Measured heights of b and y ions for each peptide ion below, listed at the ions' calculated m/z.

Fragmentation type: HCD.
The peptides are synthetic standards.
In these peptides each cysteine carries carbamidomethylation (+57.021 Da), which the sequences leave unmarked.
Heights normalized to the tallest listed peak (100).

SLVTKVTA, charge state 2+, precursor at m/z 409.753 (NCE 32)
```text
- peak 191.103 I=13 <y2+>
- peak 201.123 I=100 <b2+>
- peak 290.171 I=6 <y3+>
- peak 300.192 I=4 <b3+>
- peak 309.695 I=3 <y6++>
- peak 401.239 I=3 <b4+>
- peak 418.266 I=32 <y4+>
- peak 519.314 I=59 <y5+>
- peak 529.334 I=23 <b5+>
- peak 618.382 I=43 <y6+>
- peak 628.403 I=3 <b6+>
- peak 729.451 I=2 <b7+>
```

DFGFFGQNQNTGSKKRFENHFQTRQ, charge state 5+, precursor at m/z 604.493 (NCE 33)
```text
- peak 147.076 I=27 <y1+>
- peak 263.103 I=100 <b2+>
- peak 303.178 I=3 <y2+>
- peak 320.124 I=90 <b3+>
- peak 340.180 I=7 <y5++>
- peak 404.225 I=16 <y3+>
- peak 408.709 I=13 <y6++>
- peak 465.731 I=11 <y7++>
- peak 467.193 I=13 <b4+>
- peak 497.592 I=3 <y11+++>
- peak 532.284 I=42 <y4+>
- peak 540.290 I=3 <y12+++>
- peak 569.301 I=4 <y13+++>
- peak 588.308 I=28 <y14+++>
- peak 603.786 I=2 <y9++>
- peak 621.991 I=28 <y15+++>
- peak 660.005 I=50 <y16+++>
- peak 679.352 I=38 <y5+>
- peak 681.837 I=14 <y10++>
- peak 702.691 I=18 <y17+++>
- peak 740.705 I=53 <y18+++>
- peak 745.884 I=12 <y11++>
- peak 783.392 I=14 <y19+++>
- peak 802.399 I=80 <y20+++>
- peak 809.932 I=8 <y12++>
- peak 816.411 I=8 <y6+>
- peak 851.422 I=38 <y21+++>
- peak 853.448 I=7 <y13++>
- peak 881.958 I=30 <y14++>
- peak 930.454 I=6 <y7+>
- peak 932.482 I=23 <y15++>
- peak 989.504 I=27 <y16++>
- peak 1053.533 I=7 <y17++>
- peak 1102.019 I=5 <b19++>
- peak 1110.554 I=11 <y18++>
```

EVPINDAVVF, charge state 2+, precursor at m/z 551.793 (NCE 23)
```text
- peak 166.086 I=100 <y1+>
- peak 229.118 I=8 <b2+>
- peak 265.155 I=57 <y2+>
- peak 739.362 I=31 <b7+>
- peak 838.430 I=82 <b8+>
- peak 874.467 I=9 <y8+>
- peak 937.499 I=38 <b9+>
```

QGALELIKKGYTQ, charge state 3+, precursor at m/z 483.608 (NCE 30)
```text
- peak 147.076 I=100 <y1+>
- peak 186.087 I=4 <b2+>
- peak 248.124 I=13 <y2+>
- peak 257.124 I=4 <b3+>
- peak 362.703 I=6 <y6++>
- peak 370.208 I=3 <b4+>
- peak 419.245 I=6 <y7++>
- peak 427.261 I=3 <b8++>
- peak 475.787 I=28 <y8++>
- peak 540.308 I=43 <y9++>
- peak 596.304 I=12 <y5+>
- peak 596.850 I=46 <y10++>
- peak 632.369 I=18 <y11++>
- peak 651.874 I=18 <b12++>
- peak 660.880 I=29 <y12++>
- peak 724.399 I=26 <y6+>
- peak 837.483 I=14 <y7+>
- peak 950.567 I=7 <y8+>
- peak 1079.609 I=3 <y9+>
```

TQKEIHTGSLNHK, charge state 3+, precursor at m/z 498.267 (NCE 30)
```text
- peak 147.113 I=24 <y1+>
- peak 230.114 I=63 <b2+>
- peak 284.172 I=13 <y2+>
- peak 369.201 I=24 <b6++>
- peak 378.704 I=9 <y7++>
- peak 419.725 I=8 <b7++>
- peak 447.233 I=31 <y8++>
- peak 487.251 I=14 <b4+>
- peak 568.296 I=31 <y10++>
- peak 632.344 I=100 <y11++>
- peak 655.352 I=34 <y6+>
- peak 673.844 I=8 <b12++>
- peak 756.400 I=51 <y7+>
- peak 893.459 I=13 <y8+>
```

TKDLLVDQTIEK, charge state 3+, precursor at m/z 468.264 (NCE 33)
```text
- peak 147.113 I=27 <y1+>
- peak 230.150 I=17 <b2+>
- peak 276.155 I=38 <y2+>
- peak 286.176 I=2 <b5++>
- peak 345.177 I=23 <b3+>
- peak 367.190 I=4 <y6++>
- peak 389.239 I=27 <y3+>
- peak 393.224 I=2 <b7++>
- peak 416.724 I=2 <y7++>
- peak 458.261 I=57 <b4+>
- peak 490.287 I=45 <y4+>
- peak 571.345 I=77 <b5+>
- peak 618.346 I=29 <y5+>
- peak 670.413 I=9 <b6+>
- peak 733.373 I=100 <y6+>
- peak 785.440 I=4 <b7+>
- peak 832.441 I=27 <y7+>
```

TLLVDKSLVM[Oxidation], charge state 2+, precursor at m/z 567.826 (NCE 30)
```text
- peak 166.053 I=41 <y1+>
- peak 215.139 I=100 <b2+>
- peak 265.122 I=13 <y2+>
- peak 328.223 I=30 <b3+>
- peak 378.206 I=2 <y3+>
- peak 427.292 I=2 <b4+>
- peak 460.760 I=5 <y8++>
- peak 465.238 I=6 <y4+>
- peak 593.333 I=8 <y5+>
- peak 708.360 I=53 <y6+>
- peak 757.445 I=4 <b7+>
- peak 807.428 I=64 <y7+>
- peak 870.529 I=5 <b8+>
- peak 920.512 I=81 <y8+>
- peak 969.598 I=7 <b9+>
```